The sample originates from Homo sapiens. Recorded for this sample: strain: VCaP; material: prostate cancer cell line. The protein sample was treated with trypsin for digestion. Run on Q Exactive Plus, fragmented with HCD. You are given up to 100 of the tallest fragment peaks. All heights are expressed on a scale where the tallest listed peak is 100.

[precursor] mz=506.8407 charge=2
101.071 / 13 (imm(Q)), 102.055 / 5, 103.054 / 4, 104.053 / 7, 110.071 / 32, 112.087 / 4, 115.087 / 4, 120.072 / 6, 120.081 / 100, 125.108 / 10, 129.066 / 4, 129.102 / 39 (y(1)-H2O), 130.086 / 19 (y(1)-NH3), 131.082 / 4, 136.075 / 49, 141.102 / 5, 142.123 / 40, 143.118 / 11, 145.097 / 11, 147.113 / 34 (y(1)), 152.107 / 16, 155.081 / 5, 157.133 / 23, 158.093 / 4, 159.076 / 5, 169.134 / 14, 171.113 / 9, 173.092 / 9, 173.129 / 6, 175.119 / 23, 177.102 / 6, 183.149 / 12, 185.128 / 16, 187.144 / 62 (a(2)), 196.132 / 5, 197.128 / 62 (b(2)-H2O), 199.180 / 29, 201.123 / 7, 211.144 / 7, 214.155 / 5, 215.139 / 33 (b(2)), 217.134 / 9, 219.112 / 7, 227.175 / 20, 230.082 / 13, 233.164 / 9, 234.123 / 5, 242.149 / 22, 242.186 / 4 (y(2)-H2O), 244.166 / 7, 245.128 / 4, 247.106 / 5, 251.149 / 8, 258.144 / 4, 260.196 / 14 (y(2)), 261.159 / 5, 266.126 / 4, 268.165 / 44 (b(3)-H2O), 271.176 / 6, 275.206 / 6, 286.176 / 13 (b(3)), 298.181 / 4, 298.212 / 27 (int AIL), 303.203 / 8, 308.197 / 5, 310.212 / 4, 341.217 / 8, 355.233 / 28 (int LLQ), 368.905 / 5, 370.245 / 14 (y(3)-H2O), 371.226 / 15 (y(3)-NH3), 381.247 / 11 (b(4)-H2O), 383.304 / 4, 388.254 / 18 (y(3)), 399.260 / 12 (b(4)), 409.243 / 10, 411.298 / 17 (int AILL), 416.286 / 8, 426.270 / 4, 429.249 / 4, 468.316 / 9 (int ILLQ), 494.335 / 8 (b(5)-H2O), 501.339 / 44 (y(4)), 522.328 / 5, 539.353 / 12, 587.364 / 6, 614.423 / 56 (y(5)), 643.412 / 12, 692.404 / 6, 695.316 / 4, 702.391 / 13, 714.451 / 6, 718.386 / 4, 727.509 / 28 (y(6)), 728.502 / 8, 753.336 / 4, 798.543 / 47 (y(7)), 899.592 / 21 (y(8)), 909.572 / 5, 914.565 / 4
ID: LTAILLQIK (almost certain, 99%)
Mods: none
Molecular formula: C48H89N11O12
Explained intensity: 47%
Bond coverage: 8 of 8
Protein: Protein lin-9 homolog (LIN9, Q5TKA1)
Taxon: Homo sapiens
Observed mass: 1011.667 Da
Stretches of unproven order: none